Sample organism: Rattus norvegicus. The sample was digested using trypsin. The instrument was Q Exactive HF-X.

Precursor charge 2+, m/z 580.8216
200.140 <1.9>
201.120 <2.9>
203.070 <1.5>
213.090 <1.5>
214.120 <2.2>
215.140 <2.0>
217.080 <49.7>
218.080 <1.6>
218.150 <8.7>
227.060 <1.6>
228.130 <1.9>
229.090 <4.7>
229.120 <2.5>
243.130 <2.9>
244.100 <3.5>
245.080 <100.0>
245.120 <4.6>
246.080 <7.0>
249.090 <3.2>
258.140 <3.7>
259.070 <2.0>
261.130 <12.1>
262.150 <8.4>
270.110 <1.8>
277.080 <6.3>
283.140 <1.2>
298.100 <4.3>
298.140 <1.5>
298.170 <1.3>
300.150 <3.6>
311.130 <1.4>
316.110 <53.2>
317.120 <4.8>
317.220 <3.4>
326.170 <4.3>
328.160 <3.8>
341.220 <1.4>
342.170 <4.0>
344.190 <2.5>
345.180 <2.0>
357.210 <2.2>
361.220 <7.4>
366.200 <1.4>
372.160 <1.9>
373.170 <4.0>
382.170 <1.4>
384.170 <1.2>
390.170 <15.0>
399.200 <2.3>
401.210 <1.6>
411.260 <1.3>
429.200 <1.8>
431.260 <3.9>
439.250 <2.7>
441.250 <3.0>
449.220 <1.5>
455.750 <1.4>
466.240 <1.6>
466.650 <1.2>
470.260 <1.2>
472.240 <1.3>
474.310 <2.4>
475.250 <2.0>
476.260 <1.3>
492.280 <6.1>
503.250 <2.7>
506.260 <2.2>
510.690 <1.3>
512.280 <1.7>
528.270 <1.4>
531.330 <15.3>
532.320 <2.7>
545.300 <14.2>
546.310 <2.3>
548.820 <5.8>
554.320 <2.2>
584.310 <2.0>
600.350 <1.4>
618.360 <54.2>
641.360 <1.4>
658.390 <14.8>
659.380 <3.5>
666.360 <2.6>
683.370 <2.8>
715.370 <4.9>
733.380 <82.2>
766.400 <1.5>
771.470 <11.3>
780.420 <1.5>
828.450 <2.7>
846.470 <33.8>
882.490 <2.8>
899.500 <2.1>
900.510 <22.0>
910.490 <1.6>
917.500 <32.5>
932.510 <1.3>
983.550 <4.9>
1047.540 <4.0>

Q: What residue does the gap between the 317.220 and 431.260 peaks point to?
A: The difference is 114.040, which corresponds to asparagine (N), residue mass 114.043.

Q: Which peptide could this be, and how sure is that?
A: IM[+15.9949]ELINNVAK
Probability: 0.99

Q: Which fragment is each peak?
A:
200.140	y2-H2O
201.120	y2-NH3
218.150	y2
261.130	b2
317.220	y3
326.170	b3-CH4SO
372.160	b3-H2O
390.170	b3
431.260	y4
503.250	b4
528.270	y5-NH3
545.300	y5
548.820	precursor-CH4SO^2+
641.360	y6-NH3
658.390	y6
771.470	y7
780.420	b7-CH4SO
882.490	y8-H2O
900.510	y8
983.550	y9-CH4SO
1047.540	y9

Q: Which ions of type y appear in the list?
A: y2, y3, y4, y5, y6, y7, y8 and y9.

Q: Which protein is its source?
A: ATP synthase F(1) complex catalytic subunit beta, mitochondrial (Atp5f1b, P10719), residues 216 to 225; it is shared, with other genes numbering 1.

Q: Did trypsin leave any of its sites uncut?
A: None were missed.